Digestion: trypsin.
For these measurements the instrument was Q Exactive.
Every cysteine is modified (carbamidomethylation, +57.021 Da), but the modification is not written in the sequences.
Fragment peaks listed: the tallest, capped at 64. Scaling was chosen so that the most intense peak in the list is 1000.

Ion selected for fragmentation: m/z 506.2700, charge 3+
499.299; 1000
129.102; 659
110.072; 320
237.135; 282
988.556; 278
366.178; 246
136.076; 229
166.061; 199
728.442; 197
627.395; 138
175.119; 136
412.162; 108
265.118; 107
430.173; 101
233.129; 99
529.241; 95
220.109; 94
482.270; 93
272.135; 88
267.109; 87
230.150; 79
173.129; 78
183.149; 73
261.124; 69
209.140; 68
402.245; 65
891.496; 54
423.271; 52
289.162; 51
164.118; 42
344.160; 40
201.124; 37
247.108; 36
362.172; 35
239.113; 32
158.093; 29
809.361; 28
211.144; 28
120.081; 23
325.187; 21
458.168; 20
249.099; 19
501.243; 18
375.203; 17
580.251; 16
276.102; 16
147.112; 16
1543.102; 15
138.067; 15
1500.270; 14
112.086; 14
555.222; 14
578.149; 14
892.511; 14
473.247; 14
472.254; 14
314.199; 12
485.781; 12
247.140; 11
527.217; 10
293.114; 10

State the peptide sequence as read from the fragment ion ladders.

The precursor m/z of 506.2700 at charge 3+ translates to a neutral mass of 1515.788 Da.

Stepping through the y ions from the C-terminus, beginning from water plus a proton (19.018):
y1 175.119: +156.101 = R
y2 289.162: +114.043 = N
y3 402.245: +113.083 = L/I
y4 499.299: +97.054 = P
y5 627.395: +128.096 = K
y6 728.442: +101.047 = T
y8 988.556: +260.114 = perhaps L/I + M(+15.99), or P + Y (order unknown)
How far from the last y ion to MH+? 528.24 = a gap of unknown composition

b series, N-terminal end first, starting from the mass of a proton (1.007):
b2 237.135: +236.128 = perhaps H + V (order unknown)
b3 366.178: +129.043 = E
b4 529.241: +163.063 = Y

What the steps support is [236.128 Da]EY[260.114 Da]TKPLNR; they leave the rest open. L stands for leucine or isoleucine, which have the same mass.

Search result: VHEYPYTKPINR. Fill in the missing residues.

236.128: VH, 236.127 by calculation
260.114: PY, 260.116 by calculation
Total: 1515.783 Da calculated, 1515.788 Da from the precursor.

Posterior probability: 0.99
Ions assigned: H immonium at 110.072 | R-NH3 immonium at 112.086 | Y immonium at 136.076 | y1-NH3 at 158.093 | y1 at 175.119 | PI-CO internal at 183.149 | a2 at 209.140 | PI internal at 211.144 | TK internal at 230.150 | YP-CO internal at 233.129 | b2 at 237.135 | HE-CO internal at 239.113 | YT-H2O internal at 247.108 | HE-H2O internal at 249.099 | YP internal at 261.124 | YT internal at 265.118 | HE internal at 267.109 | y2-NH3 at 272.135 | y2 at 289.162 | EY internal at 293.114 | y5²⁺ at 314.199 | PIN internal at 325.187 | PYT-H2O internal at 344.160 | PYT internal at 362.172 | b3 at 366.178 | y3 at 402.245 | HEY-H2O internal at 412.162 | HEY internal at 430.173 | y11³⁺ at 473.247 | y4-NH3 at 482.270 | y8-H2O²⁺ at 485.781 | y4 at 499.299 | b8-NH3²⁺ at 501.243 | b4 at 529.241 | y5 at 627.395 | y6 at 728.442 | y8 at 988.556